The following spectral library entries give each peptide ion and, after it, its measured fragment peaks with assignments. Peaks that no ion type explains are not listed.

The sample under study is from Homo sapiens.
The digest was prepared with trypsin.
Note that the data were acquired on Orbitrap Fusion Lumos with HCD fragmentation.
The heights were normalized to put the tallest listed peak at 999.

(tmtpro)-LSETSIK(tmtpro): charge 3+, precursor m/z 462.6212
282.706	21	y2++
305.214	70	cleaved tag
390.303	45	a1
418.298	257	b1
451.320	999	y1
487.320	87	b2-H2O
505.331	177	b2
564.404	205	y2
606.378	48	a3
616.362	31	b3-H2O
634.373	285	b3
651.436	106	y3
707.426	17	a4
717.410	118	b4-H2O
735.420	109	b4
794.458	26	a5
804.442	230	b5-H2O
822.452	150	b5
Certainty: confident

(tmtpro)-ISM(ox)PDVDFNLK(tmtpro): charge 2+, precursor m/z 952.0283
305.214	534	cleaved tag
390.303	553	a1
418.298	999	b1
451.319	985	y1
505.330	384	b2
564.403	265	y2
588.367	256	b3-CH4SO
652.365	280	b3
678.446	240	y3
800.445	248	b5-CH4SO
825.514	325	y4
920.028	215	p-CH4SO++
940.538	208	y5
943.520	173	p-NH3++
1014.541	226	b7-CH4SO
1039.608	230	y6
1040.613	240	y6 13C
1251.688	186	y8
Certainty: confident

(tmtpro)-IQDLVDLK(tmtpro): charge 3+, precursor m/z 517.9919
215.102	32	VD internal
244.092	40	QD internal
305.214	111	cleaved tag
390.303	31	a1
418.298	276	b1
451.319	645	y1
546.356	100	b2
564.403	270	y2
661.383	999	b3
661.416	42	y3-H2O
679.430	570	y3
774.467	429	b4
778.497	72	y4
873.535	34	b5
988.561	150	b6
Certainty: confident

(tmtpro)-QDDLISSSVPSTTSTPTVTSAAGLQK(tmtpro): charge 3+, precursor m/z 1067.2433
305.214	85	cleaved tag
387.187	90	PSTT internal
399.223	94	TPTV internal
451.320	521	y1
548.298	121	b2
575.266	91	PSTTST internal
579.378	471	y2
663.326	267	b3
692.462	178	y3
749.483	724	y4
776.409	817	b4
820.520	561	y5
889.494	763	b5
891.558	263	y6
976.035	132	y17++
976.527	202	b6
978.590	270	y7
1045.546	132	b7-H2O
1063.555	112	b7
1079.636	444	y8
1132.579	584	b8-H2O
1150.589	490	b8
1178.702	97	y9
1221.663	117	a9
1231.646	999	b9-H2O
1249.657	867	b9
1376.805	696	y11
1805.906	90	b15-H2O
Certainty: confident